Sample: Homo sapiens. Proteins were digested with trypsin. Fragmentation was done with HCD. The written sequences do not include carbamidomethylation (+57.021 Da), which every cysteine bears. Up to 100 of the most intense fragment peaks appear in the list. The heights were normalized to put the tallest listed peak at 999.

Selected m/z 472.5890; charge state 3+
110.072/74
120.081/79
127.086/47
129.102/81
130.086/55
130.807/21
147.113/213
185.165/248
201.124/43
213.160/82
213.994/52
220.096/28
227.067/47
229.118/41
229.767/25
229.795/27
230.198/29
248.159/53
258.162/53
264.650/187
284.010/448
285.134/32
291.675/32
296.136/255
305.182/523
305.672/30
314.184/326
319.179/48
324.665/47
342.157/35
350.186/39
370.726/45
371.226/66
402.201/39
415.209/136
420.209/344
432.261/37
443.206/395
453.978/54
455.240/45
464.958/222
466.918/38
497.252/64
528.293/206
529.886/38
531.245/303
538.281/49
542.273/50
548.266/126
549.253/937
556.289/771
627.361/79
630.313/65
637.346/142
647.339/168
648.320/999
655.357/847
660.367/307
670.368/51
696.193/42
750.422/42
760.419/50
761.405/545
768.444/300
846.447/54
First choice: TGHFLVLVEN(deam)GTK
Certainty: secure
Calculated monoisotopic mass: 1414.7456 Da | Measured neutral mass: 1414.745 Da
Peaks accounted for:
110.072 → imm. H
120.081 → imm. F
129.102 → y1-18
130.086 → y1-17
147.113 → y1
185.165 → LV-28 internal
201.124 → VE-28 internal
213.160 → LV internal
229.118 → VE internal
248.159 → y2
285.134 → HF internal
296.136 → b3
305.182 → y3
319.179 → b6-18^2+
324.665 → y6^2+
342.157 → GHF internal
402.201 → y4-18
415.209 → a4
420.209 → y4
443.206 → b4
455.240 → GHFL internal
466.918 → precursor-17^3+
528.293 → a5
531.245 → y5-18
538.281 → b5-18
549.253 → y5
556.289 → b5
627.361 → a6
630.313 → y6-18
637.346 → b6-18
648.320 → y6
655.357 → b6
761.405 → y7
768.444 → b7